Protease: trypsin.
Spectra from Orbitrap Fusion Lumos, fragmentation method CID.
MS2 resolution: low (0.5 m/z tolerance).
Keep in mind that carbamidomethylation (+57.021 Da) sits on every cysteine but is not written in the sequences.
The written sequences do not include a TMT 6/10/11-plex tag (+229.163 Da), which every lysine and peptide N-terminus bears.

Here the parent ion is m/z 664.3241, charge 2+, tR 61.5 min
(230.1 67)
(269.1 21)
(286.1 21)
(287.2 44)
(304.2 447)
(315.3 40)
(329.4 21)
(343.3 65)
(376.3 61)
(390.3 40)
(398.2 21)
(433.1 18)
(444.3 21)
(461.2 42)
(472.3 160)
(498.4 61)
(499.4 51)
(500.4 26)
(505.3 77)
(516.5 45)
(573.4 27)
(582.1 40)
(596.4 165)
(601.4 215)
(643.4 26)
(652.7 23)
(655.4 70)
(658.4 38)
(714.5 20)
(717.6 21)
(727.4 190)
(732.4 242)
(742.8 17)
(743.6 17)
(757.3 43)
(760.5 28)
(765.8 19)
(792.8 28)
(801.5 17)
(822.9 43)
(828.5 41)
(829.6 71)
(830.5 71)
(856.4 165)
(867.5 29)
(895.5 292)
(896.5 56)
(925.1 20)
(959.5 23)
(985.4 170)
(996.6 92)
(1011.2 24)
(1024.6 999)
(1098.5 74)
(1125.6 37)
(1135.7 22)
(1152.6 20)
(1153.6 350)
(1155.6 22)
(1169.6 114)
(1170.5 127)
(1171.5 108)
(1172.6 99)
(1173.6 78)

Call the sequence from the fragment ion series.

The precursor's neutral mass is 1326.634 Da, given m/z 664.3241 and charge 2+.

Stepping through the y ions from the C-terminus, beginning from water plus a proton (19.018):
y2 304.2: +285.2 = a gap that could be E + R, or V + W
y4 596.4: +292.2 = a gap that could be E + Y
y5 727.4: +131.0 = M
y6 856.4: +129.0 = E
y7 985.4: +129.0 = E
Gap between the last y ion and the whole peptide (MH+): 342.2 = L/I with the terminal +229.16

The b ions, taken from the N-terminus, build up from a proton (1.007):
b1 343.3: +342.3 = L/I with the terminal +229.16
b2 472.3: +129.0 = E
b3 601.4: +129.1 = E
b4 732.4: +131.0 = M
b5 895.5: +163.1 = Y
b6 1024.6: +129.1 = E
b7 1153.6: +129.0 = E
Last b ion to MH+ minus water: 156.0 = R

The spectrum matches LEEMYEER, whose calculated mass is 1326.633 Da. The masses do not tell L from I, so that choice is not read from the ladders.

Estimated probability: 99%
What each peak is: 287.2 = y2-NH3, 304.2 = y2, 315.3 = a1, 343.3 = b1, 444.3 = a2, 472.3 = b2, 573.4 = a3, 596.4 = y4, 601.4 = b3, 655.4 = precursor-H2O++, 714.5 = b4-H2O, 727.4 = y5, 732.4 = b4, 856.4 = y6, 867.5 = a5, 895.5 = b5, 896.5 = b5 isotope, 985.4 = y7, 996.6 = a6, 1024.6 = b6, 1125.6 = a7, 1135.7 = b7-H2O, 1153.6 = b7